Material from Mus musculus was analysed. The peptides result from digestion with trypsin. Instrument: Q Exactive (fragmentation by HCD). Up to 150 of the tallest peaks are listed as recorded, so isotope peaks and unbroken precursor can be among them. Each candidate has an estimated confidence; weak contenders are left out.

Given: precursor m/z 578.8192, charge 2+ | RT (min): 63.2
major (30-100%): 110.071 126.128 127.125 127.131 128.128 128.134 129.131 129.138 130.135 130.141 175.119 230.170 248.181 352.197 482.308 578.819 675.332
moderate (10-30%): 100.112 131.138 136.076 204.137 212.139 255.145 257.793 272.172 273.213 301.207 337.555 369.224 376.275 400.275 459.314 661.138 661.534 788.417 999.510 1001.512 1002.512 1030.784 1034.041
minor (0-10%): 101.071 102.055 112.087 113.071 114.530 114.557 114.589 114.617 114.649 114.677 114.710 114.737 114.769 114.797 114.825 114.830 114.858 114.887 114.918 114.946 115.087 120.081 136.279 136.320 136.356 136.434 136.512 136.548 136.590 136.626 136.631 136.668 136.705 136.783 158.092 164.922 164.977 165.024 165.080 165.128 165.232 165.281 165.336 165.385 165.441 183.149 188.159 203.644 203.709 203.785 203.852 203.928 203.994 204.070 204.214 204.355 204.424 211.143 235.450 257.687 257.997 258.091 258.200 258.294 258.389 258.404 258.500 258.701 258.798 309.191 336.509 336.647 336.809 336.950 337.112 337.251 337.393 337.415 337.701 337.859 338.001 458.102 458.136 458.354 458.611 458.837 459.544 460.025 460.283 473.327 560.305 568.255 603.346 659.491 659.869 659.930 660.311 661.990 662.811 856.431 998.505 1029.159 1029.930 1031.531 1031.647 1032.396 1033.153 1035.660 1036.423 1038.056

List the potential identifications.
{"(tmt)-AVC(cam)DIPPR": 0.99}

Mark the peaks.
immonium R-17 112.087, reporter 126.128, reporter 127.125, reporter 127.131, reporter 128.128, reporter 128.134, reporter 129.131, reporter 129.138, reporter 130.135, reporter 130.141, reporter 131.138, y(1)-17 158.092, y(1) 175.119, whole tag 230.170, y(2)-17 255.145, y(2) 272.172, a(1) 273.213, b(1) 301.207, y(3)-17 352.197, y(3) 369.224, b(2) 400.275, y(4) 482.308, b(3) 560.305, precursor^2+ 578.819, b(4) 675.332, b(5) 788.417, y(7) 856.431

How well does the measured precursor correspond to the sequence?
Using the theoretical m/z of 578.8209, one obtains an error of -3.0 ppm.

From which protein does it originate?
Tubulin beta-3 chain (Tubb3, Q9ERD7), residues 352 to 359 (other genes whose proteins hold it: 7).

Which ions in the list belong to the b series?
b1, b2, b3, b4 and b5.